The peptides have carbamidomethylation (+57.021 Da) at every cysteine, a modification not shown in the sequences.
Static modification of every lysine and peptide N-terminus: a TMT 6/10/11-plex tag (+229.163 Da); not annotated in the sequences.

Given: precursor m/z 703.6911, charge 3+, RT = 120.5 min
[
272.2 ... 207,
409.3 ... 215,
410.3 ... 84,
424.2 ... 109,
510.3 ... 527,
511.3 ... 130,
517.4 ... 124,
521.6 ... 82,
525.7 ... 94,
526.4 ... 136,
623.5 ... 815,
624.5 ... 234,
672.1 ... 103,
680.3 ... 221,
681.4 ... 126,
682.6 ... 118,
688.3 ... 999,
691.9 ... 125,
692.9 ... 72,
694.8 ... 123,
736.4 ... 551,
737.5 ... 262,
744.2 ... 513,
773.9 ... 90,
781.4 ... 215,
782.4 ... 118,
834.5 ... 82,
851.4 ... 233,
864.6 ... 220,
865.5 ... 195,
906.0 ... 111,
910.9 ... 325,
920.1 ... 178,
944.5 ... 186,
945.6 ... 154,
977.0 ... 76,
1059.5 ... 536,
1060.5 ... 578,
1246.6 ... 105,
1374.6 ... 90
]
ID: GETYTYDWQLITHPR
Assignment confidence: 99%
Next best: n/a
Elemental formula: C94[13C]4H142N23[15N]O28
Monoisotopic mass: 2108.0530 Da
Explained intensity: 57%
Bond coverage: 10 of 14
Source protein: Dyslexia-associated protein KIAA0319-like protein (KIAA0319L, Q8IZA0)
Position in protein: 339-353
Organism: Homo sapiens
Precursor neutral mass: 2108.051 Da
Peak labels: {"623.5": "y5 or b8²⁺", "736.4": "y6", "1059.5": "b7", "510.3": "y4", "744.2": "b10²⁺", "737.5": "y6+i", "851.4": "b12²⁺", "680.3": "b4", "864.6": "y7", "781.4": "b5", "409.3": "y3", "272.2": "y2", "944.5": "b6", "511.3": "y4+i", "681.4": "b4+i", "517.4": "b3 or y8-NH3²⁺", "782.4": "b5+i", "525.7": "y8²⁺ or y12-H2O³⁺", "410.3": "y3+i"}

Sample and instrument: Species: Homo sapiens. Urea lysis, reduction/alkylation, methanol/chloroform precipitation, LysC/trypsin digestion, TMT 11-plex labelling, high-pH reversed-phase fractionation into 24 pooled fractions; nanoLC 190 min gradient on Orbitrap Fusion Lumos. The sample: run type: fraction series; strain: Jurkat; material: cells; health: T-cell acute lymphoblastic leukemia cell line; time: 4 hours; tmt channels: vehicle (DMSO) x3, ALV1 1 µM, ALV2 1 µM; fraction: 22. Digest: trypsin. Which instrument and fragmentation? Orbitrap Fusion Lumos and CID. Low-resolution MS/MS; allow 0.5 m/z on fragment masses.